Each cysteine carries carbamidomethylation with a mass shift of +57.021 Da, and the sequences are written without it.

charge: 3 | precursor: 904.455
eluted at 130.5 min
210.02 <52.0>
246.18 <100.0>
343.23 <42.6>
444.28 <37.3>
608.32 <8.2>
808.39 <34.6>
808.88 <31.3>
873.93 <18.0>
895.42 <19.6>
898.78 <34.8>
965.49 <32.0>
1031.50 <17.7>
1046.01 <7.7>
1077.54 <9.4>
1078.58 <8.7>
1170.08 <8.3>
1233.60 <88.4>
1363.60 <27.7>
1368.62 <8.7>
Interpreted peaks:
246.18,y2
608.32,y11++
808.39,b14-H2O++
808.88,b14-NH3++
873.93,b15++
898.78,prec-NH3+++
965.49,y9
1046.01,b19++
1078.58,y10
1170.08,y20++
1233.60,b22++
1368.62,b12
Match: TASLWSNHAERDKHIASADFLDVK, probability 90%
Bonds covered: 7 of 23; Species: Pseudomonas putida; Precursor neutral mass: 2710.343 Da; Order taken from the database: T1-L4, W5-D12, A16-D19, F20-D22, V23-K24

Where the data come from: The sample material stems from Pseudomonas putida KT2440. The proteins underwent trypsin digestion. MS instrument: LTQ Orbitrap XL.